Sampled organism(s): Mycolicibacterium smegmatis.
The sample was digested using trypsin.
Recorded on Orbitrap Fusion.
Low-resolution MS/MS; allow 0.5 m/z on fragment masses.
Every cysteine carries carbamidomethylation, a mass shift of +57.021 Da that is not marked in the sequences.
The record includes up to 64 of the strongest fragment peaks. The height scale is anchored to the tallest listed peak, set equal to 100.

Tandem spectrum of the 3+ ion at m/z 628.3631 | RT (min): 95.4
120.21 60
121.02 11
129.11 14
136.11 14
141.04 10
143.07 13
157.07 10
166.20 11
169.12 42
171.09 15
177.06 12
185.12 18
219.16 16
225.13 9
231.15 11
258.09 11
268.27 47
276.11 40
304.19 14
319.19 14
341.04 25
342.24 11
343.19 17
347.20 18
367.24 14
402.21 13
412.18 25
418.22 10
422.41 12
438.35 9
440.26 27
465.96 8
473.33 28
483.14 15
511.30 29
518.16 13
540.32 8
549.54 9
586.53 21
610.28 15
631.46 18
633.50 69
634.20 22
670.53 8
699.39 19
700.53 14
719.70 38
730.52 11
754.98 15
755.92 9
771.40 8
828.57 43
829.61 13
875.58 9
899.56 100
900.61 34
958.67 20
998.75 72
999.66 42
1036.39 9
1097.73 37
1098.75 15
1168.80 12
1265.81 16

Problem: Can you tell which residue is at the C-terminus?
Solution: Lysine, K.

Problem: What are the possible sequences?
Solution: AGFVAGDPAVVAELLAVRK
Match confidence: firm

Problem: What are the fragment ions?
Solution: {"120.21": "Imm-F", "129.11": "b2", "258.09": "b3-H2O", "276.11": "b3", "347.20": "a4", "402.21": "y3", "418.22": "a5", "473.33": "y4", "549.54": "y10²⁺", "586.53": "y5", "633.50": "y12²⁺", "699.39": "y6", "719.70": "y14²⁺", "754.98": "y15²⁺", "828.57": "y7", "829.61": "y7+i", "899.56": "y8", "900.61": "y8+i", "998.75": "y9", "999.66": "y9+i", "1097.73": "y10", "1098.75": "y10+i", "1168.80": "y11", "1265.81": "y12"}